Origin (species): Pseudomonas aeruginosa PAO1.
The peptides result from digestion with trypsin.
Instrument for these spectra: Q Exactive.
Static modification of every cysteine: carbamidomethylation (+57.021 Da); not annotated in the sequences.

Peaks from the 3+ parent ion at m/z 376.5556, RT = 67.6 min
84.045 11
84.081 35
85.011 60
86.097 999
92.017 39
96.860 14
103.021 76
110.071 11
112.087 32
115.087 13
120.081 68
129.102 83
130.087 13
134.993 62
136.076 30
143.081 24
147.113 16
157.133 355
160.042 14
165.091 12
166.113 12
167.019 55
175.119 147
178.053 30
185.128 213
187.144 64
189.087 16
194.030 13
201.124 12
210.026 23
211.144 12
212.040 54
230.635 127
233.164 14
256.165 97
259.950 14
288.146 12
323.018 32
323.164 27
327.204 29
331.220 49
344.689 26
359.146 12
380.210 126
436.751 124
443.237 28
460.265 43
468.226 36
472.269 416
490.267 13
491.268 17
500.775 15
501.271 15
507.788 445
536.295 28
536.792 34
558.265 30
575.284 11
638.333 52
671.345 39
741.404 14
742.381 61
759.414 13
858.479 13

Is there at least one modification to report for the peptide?
Nope.

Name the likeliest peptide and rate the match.
LAALALDERR
Est. probability: 99%

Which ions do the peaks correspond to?
y1 at 175.119 | y2 at 331.220 | y2^2 at 166.113 | y3 at 460.265 | y3^2 at 230.635 | y4 at 575.284 | y4^2 at 288.146 | y5^2 at 344.689 | y6 at 759.414 | y6^2 at 380.210 | y7^2 at 436.751 | y8^2 at 472.269 | y9^2 at 507.788 | b2 at 185.128 | b3 at 256.165 | y3-NH3 at 443.237 | y4-NH3 at 558.265 | y5-NH3 at 671.345 | y6-H2O at 741.404 | y6-NH3 at 742.381 | a2 at 157.133 | AA-CO internal at 115.087 | AA internal at 143.081 | AALA internal at 327.204 | imm E-H2O at 84.045 | imm L/I at 86.097 | imm R-NH3 at 112.087